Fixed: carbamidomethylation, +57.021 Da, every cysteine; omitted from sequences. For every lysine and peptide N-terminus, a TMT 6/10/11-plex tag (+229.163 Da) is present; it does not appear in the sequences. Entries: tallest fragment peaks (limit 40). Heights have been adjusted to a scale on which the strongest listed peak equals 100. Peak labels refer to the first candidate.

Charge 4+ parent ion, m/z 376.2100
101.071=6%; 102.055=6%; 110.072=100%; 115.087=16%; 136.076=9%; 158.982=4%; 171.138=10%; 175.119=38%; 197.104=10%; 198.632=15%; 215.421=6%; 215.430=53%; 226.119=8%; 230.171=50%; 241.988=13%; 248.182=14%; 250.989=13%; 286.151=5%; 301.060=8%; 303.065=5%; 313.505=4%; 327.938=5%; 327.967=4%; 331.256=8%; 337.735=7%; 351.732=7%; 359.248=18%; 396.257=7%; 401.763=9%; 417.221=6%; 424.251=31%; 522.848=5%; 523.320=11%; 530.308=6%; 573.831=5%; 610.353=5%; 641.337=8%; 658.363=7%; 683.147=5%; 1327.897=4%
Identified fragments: 101.071 (imm(Q)), 110.072 (imm(H)), 175.119 (y1), 226.119 (int(PQ)), 230.171 (cleaved tag), 286.151 (y2-NH3), 396.257 (a2), 417.221 (y3), 424.251 (b2), 523.320 (b3), 530.308 (y4), 610.353 (b4), 641.337 (y5-NH3), 658.363 (y5)
Call: GHVSHPQINQR
ID confidence: very strong, 99%
Calculated monoisotopic mass: 1500.8112 Da
Intensity explained: 52%
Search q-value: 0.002
Protein: Transcription factor SOX-6 (SOX6, P35712)
Position in protein: 328-338
Neutral mass: 1500.811 Da

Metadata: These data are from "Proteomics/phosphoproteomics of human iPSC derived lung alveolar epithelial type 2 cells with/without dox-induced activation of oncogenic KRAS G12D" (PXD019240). Source species: Homo sapiens. Sample conditions: strain: iPSC line with NKX2-1 GFP and SFTPC tdTomato reporters; material: iPSC-derived alveolar epithelial type 2 cells; genotype: doxycycline-inducible KRAS G12D in AAVS1; extract: whole proteome; tmt mix: doxycycline vs vehicle. Digestion enzyme: trypsin. Instrument | Q Exactive HF-X. Where isotope peaks gave a fragment's charge, it was converted to its singly charged m/z.